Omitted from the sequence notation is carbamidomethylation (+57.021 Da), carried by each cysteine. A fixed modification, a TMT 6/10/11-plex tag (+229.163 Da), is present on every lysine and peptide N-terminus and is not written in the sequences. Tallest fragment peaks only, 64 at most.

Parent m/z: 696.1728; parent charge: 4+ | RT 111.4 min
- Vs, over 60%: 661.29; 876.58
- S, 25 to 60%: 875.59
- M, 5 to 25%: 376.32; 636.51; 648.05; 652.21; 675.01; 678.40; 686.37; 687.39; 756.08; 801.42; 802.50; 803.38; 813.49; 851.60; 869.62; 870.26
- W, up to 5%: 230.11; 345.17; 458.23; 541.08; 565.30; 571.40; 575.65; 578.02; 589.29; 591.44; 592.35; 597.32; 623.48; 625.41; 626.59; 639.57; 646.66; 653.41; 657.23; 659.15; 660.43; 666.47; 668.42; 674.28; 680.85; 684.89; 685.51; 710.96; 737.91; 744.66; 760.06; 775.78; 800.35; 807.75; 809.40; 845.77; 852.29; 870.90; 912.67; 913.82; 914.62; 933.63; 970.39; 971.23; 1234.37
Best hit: no reliable match
Precursor neutral mass: 2780.662 Da

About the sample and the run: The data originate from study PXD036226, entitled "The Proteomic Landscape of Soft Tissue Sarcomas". Organism(s): Homo sapiens. Digestion: trypsin. The peptide ions were fragmented by CID; the mass spectrometer was Orbitrap Fusion Lumos. The fragment scans are low resolution (about ±0.5 m/z).